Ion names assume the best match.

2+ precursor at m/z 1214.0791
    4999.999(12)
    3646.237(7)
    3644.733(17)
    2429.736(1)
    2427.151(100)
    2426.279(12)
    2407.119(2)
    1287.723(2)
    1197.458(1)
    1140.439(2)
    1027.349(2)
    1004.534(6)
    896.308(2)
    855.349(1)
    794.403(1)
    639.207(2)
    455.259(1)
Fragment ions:
455.259  y4
794.403  y7 +MAH
1004.534  y9 +PL
1287.723  y12 +GLL
639.207  b5
896.308  b7 +QE
1027.349  b8 +M
1140.439  b9 +L
1197.458  b10 +G
2427.151  p
Assignment: DEC(+57.02)AYQEMLGLLPLMAHPNPK
Match probability: 90%
Not ruled out: -
Molecular formula: C106H167N27O32S3
Precursor mass error: +0.2 ppm
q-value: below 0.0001
Observed mass: 2426.144 Da

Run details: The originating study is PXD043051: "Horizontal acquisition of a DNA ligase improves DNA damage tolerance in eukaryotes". Organism: Adineta vaga. Sample details: material: whole animal soluble protein extract. Digestion of the proteins employed trypsin. The instrument used was timsTOF Pro.